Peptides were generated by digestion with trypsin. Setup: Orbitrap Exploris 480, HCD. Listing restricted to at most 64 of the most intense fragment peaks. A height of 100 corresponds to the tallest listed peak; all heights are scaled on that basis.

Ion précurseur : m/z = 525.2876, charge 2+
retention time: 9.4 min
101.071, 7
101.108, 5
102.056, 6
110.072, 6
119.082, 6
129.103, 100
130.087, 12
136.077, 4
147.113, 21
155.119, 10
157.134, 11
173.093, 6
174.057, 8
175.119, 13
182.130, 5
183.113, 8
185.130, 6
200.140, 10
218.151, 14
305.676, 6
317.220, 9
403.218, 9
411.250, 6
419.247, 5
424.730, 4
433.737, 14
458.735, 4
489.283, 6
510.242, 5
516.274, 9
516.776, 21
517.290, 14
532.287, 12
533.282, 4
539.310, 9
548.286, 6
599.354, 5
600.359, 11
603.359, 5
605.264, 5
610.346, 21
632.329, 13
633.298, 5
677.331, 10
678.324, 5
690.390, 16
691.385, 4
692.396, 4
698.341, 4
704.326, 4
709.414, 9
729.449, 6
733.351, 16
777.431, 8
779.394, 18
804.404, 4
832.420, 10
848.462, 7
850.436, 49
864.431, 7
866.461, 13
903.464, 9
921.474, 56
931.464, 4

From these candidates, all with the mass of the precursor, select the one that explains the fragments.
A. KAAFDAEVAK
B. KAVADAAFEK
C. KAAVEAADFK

Answer: A, KAAFDAEVAK.

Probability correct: 99%
Annotation:
101.11 a1+
102.06 immonium E
129.10 y1-H2O+
130.09 y1-NH3+
147.11 y1+
182.13 b2-H2O+
183.11 b2-NH3+
200.14 b2+
218.15 y2+
317.22 y3+
516.27 p-H2O++
516.78 p-NH3++
517.29 y5+
533.28 b5+
632.33 y6+
733.35 b7+
779.39 y7+
832.42 b8+
850.44 y8+
903.46 b9+
921.47 y9+